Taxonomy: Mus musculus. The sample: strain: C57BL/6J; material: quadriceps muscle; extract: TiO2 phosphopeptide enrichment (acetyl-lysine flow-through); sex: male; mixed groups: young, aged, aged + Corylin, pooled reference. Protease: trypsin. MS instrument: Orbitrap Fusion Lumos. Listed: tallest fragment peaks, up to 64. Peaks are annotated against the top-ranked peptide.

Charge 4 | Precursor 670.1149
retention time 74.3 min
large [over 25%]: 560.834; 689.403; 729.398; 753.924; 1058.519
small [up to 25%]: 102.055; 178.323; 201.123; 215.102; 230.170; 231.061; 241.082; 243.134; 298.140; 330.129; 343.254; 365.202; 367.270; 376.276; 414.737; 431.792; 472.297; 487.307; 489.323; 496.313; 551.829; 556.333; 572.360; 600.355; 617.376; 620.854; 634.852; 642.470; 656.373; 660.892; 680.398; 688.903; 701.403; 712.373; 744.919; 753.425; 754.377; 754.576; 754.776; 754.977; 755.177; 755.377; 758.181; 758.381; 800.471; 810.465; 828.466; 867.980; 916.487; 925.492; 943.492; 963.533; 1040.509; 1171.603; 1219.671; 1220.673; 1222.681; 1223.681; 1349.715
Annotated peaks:
mz,ion
376.276,y1 +K(+229.16)
367.270,y2++ +K(+229.16)
431.792,y3++ +E
753.425,y9++
343.254,b1 +(+229.16)-L
472.297,b2 +E
600.355,b3 +Q
487.307,y4-NH3++
551.829,y5-NH3++
680.398,y8-NH3++
744.919,y9-NH3++
916.487,y12-NH3++
572.360,a3
102.055,Imm-E
230.170,intact tag
Proposed peptide: (+229.16)-LEQQTDDLEGSLEQEK(+229.16)K(+229.16) (prob. 0.90)
Monoisotopic mass: 2676.4426 Da; Mass error: -4.5 ppm; Bond coverage: 7 of 16; From protein: Myosin, heavy polypeptide 13, skeletal muscle (Myh13, B1AR69); Taxon: Mus musculus